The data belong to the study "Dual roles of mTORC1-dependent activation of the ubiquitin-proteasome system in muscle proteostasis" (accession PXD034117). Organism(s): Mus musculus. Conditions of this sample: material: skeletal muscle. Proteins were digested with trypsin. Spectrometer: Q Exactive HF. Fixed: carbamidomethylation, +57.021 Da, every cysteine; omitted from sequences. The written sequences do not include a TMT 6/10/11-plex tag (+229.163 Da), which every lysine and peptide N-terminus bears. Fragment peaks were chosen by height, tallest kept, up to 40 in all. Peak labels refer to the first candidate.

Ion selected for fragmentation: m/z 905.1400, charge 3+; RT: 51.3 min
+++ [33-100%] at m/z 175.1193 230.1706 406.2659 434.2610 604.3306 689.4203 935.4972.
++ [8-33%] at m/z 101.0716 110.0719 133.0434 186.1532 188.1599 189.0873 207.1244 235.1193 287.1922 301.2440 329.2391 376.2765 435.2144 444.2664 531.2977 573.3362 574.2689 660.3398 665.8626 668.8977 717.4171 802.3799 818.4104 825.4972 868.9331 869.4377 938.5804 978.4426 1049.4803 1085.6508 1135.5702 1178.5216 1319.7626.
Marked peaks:
175.12 y1
573.34 y5
668.90 y11(2+)
1135.57 y20(2+)
329.24 b1
444.27 b2
531.30 b3
660.34 b4
818.41 b6
978.44 b7
1049.48 b8
1178.52 b9
825.50 y7-17
938.58 y8-17
1085.65 y9-17
1319.76 y11-17
301.24 a1
101.07 imm(Q)
110.07 imm(H)
133.04 imm(C(cam))
230.17 whole tag
Plausible peptides:
1. VDSEGTCAEQAPHFLLRPTSIR - almost certain
PTMs: only the fixed ones
Molecular formula: C114[13C]4H190N33[15N]O37S
Monoisotopic mass: 2712.3856 Da
Precursor error: +4.6 ppm
Share of listed intensity explained: 50%
Bonds covered: 11 of 21
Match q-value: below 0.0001
Protein match: Obscurin (Obscn, A2AAJ9)
Protein positions: 98-119
Organism: Mus musculus
Residues whose order the peaks leave open: G5-T6, Q10-A11, P12-R17, P18-I21